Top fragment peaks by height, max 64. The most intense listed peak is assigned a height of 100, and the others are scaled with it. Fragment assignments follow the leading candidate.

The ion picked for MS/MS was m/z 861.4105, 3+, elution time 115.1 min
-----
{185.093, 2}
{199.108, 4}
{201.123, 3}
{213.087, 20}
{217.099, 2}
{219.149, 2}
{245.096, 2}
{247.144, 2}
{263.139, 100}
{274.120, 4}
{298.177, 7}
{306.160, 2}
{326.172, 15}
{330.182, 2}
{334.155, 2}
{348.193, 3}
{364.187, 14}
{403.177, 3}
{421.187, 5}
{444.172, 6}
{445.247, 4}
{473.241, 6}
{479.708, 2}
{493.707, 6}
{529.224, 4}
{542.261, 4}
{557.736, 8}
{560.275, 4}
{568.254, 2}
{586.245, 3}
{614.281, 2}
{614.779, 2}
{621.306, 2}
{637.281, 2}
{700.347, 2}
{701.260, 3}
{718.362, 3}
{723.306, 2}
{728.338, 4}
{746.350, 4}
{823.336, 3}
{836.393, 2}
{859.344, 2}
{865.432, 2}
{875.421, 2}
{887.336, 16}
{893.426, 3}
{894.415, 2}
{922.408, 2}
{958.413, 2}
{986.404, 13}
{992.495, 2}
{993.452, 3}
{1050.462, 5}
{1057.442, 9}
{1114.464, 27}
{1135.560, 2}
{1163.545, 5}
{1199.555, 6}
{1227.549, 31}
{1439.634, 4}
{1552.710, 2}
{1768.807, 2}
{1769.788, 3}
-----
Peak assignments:
- y2, 263.139
- y3, 364.187
- b2, 245.096
- b5, 586.245
- b8, 887.336
- b8^2, 444.172
- b9, 986.404
- b9^2, 493.707
- b10, 1057.442
- b10^2, 529.224
- b11, 1114.464
- b11^2, 557.736
- b12, 1227.549
- b12^2, 614.281
- b14, 1439.634
- b15, 1552.710
- y4-18, 445.247
- y7-18, 865.432
- b8-64, 823.336
- b9-64, 922.408
- b11-64, 1050.462
- b12-64, 1163.545
- b17-18, 1768.807
- a2, 217.099
- a8, 859.344
- a9, 958.413
- a12, 1199.555
- int PD-28, 185.093
- int TP, 199.108
- int VT, 201.123
- int PD, 213.087
- int FV-28, 219.149
- int FV, 247.144
- int SW, 274.120
- int VTP, 298.177
- int WF-28, 306.160
- int LPD, 326.172
- int IFS-18, 330.182
- int WF, 334.155
- int IFS, 348.193
- int FSW-18, 403.177
- int FSW, 421.187
- int PDIF, 473.241
- int PDIFS, 560.275
- int FSWF, 568.254
- int PDIFSW, 746.350
- b12^2 iso1, 614.779
What it could be: {"[+26.0157]-M[+15.9949]AFGHDGEVAGLPDIFSWFVTPF": "75%"}

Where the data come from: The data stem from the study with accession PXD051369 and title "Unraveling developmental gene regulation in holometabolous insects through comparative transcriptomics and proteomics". The analysed material came from Bombyx mori. Protein digestion was performed with trypsin. Fragmentation by HCD; spectra measured on Orbitrap Exploris 480.